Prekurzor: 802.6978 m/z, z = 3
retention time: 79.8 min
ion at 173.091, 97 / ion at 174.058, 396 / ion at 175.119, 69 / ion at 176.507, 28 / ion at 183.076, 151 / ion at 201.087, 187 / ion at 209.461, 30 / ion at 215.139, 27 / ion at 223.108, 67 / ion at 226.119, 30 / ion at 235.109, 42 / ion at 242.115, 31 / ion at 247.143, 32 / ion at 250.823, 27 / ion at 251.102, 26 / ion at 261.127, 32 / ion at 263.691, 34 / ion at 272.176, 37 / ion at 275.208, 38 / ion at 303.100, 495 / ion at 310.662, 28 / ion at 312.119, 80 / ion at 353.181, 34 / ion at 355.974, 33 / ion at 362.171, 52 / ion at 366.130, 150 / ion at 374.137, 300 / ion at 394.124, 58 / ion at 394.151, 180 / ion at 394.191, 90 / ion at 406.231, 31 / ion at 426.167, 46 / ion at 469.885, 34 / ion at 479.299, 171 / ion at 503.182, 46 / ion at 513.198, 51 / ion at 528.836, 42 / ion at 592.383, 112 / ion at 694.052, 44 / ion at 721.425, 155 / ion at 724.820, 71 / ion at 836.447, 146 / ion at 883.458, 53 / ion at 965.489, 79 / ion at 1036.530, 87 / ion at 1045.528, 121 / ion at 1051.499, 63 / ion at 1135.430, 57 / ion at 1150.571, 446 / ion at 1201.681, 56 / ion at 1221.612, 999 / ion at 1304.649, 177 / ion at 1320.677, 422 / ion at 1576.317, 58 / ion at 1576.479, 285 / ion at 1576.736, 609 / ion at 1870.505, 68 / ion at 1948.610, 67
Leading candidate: (ac)-MEAEASYDFVANAEDELGFKK - 99%
Formula: C106H156N24O38S
Theoretical neutral mass: 2405.0733 Da
Precursor mass error: -0.7 ppm
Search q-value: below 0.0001
Neutral mass: 2405.072 Da
Order taken from the database: A5-F9, G18-F19
Peak assignments: [(1221.612, "y11"), (303.100, "b2"), (1150.571, "y10"), (1320.677, "y12"), (174.058, "b1"), (374.137, "b3"), (201.087, "EA internal"), (479.299, "y4"), (721.425, "y6"), (183.076, "EA-H2O internal"), (366.130, "SYD internal"), (836.447, "y7"), (592.383, "y5"), (173.091, "EA-CO internal"), (1036.530, "y9"), (965.489, "y8"), (223.108, "SY-CO internal"), (362.171, "DFV internal"), (513.198, "SYDF internal"), (503.182, "b4"), (426.167, "YDF internal"), (275.208, "y2"), (247.143, "FV internal"), (251.102, "SY internal")]

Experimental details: Taxon: Schistosoma mansoni. Sample conditions: material: esophageal fragment; time: adult, 45 days after mouse infection. The peptides result from digestion with trypsin.